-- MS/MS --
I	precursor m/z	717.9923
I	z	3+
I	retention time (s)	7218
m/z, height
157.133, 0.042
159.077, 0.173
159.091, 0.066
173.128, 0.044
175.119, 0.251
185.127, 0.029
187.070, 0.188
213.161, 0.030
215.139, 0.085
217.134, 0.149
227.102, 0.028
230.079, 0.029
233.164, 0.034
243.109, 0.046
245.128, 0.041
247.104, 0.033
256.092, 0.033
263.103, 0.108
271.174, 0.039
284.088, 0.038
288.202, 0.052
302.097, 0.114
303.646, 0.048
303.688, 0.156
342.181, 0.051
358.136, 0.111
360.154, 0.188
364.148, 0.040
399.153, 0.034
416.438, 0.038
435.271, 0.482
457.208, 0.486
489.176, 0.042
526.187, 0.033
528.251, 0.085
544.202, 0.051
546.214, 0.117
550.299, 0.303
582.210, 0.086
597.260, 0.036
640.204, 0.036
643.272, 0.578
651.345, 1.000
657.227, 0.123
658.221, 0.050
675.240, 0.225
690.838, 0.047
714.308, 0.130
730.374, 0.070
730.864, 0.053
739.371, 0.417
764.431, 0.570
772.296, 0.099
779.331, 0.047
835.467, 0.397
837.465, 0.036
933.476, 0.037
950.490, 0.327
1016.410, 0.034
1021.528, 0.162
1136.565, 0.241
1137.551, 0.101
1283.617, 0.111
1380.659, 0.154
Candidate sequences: {"GEDGGQMPPFDADALTDFIR": 0.99}
Modifications: none; Elemental formula: C93H138N24O33S; Calculated mass: 2150.9579 Da; Precursor error: -1.3 ppm; Explained intensity: 86%; Cleavages seen: 16 of 19; Measured neutral mass: 2150.955 Da; Specificity: one end was not made by the enzyme
Assignments: 157.133 is internal AL-28, 159.077 is a2, 175.119 is y1, 185.127 is internal AL, 187.070 is b2, 215.139 is internal LT, 217.134 is internal PF-28, 230.079 is internal DGG, 243.109 is internal GGQ, 245.128 is internal PF, 263.103 is internal FD, 271.174 is y2-17, 284.088 is b3-18, 288.202 is y2, 302.097 is b3, 342.181 is internal PPF, 358.136 is internal DGGQ, 360.154 is internal PFD, 364.148 is internal TDF, 435.271 is y3, 457.208 is internal PPFD, 526.187 is b6-18, 544.202 is b6, 550.299 is y4, 643.272 is internal PPFDAD, 651.345 is y5, 657.227 is b7-18, 658.221 is b7-17, 675.240 is b7, 690.838 is y12^2, 730.374 is y13-18^2, 730.864 is y13-17^2, 739.371 is y13^2, 764.431 is y6, 772.296 is b8, 835.467 is y7, 933.476 is y8-17, 950.490 is y8, 1016.410 is b10, 1021.528 is y9, 1136.565 is y10, 1283.617 is y11, 1380.659 is y12

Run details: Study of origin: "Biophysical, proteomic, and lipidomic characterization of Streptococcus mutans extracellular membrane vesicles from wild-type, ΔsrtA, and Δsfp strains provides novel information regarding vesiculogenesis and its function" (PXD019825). Organism: Streptococcus mutans serotype C. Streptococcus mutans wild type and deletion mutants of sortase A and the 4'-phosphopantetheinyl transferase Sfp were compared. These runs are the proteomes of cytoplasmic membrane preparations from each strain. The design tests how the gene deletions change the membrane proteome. Sample details: material: cytoplasmic membrane; medium: Terleckyj defined medium; genotype: wild type. Digestion of the proteins employed trypsin. Measurements were performed with Q Exactive HF as the instrument.